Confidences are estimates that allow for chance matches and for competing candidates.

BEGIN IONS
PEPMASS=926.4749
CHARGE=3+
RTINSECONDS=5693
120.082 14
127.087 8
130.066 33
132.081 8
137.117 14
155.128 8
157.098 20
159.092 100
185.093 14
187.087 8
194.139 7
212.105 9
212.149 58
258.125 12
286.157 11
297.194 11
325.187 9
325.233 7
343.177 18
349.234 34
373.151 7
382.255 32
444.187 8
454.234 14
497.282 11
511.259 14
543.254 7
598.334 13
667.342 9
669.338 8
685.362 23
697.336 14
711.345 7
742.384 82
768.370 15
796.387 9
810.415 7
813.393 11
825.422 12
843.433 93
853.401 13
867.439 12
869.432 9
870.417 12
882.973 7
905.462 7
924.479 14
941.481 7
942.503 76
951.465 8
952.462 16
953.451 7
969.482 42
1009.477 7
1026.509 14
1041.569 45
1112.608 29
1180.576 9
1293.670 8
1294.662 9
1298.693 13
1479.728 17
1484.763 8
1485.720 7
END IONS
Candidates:
1) VWGVGNEAGVGPGLGEWAVVTGSTDGIGK[Label:13C(6)15N(2)]: very high
Molecular formula: C117[13C]6H189N31[15N]2O40
Precursor mass error: +4.2 ppm
Intensity explained: 75%
Bonds covered: 21 of 28
Protein's organism: Homo sapiens
Precursor neutral mass: 2776.403 Da
What each peak is:
- y1, 155.128
- y2, 212.149
- y3, 325.233
- y4, 382.255
- y5, 497.282
- y6, 598.334
- y7, 685.362
- y8, 742.384
- y9, 843.433
- y10, 942.503
- y11, 1041.569
- y12, 1112.608
- y13, 1298.693
- y15, 1484.763
- b2, 286.157
- b3, 343.177
- b8, 813.393
- b9, 870.417
- b10, 969.482
- b11, 1026.509
- b13, 1180.576
- b14, 1293.670
- b16, 1479.728
- y1-H2O, 137.117
- y2-H2O, 194.139
- y9-H2O, 825.422
- b10-H2O, 951.465
- b10-NH3, 952.462
- b11-NH3, 1009.477
- internal GV, 157.098
- internal GPG, 212.105
- internal WA, 258.125
- internal GPGL, 325.187
- internal GEW, 373.151
- internal GEWA, 444.187
- internal PGLGE, 454.234
- immonium W, 159.092
- b14 isotope, 1294.662

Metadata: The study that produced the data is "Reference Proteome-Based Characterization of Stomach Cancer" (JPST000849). Taxon: Homo sapiens. The sample: strain: SNU-16; material: cells; health: stomach cancer; fraction: fraction 6. Digestion of the proteins employed trypsin. Mass spectrometer: Q Exactive. Fragmentation method: HCD.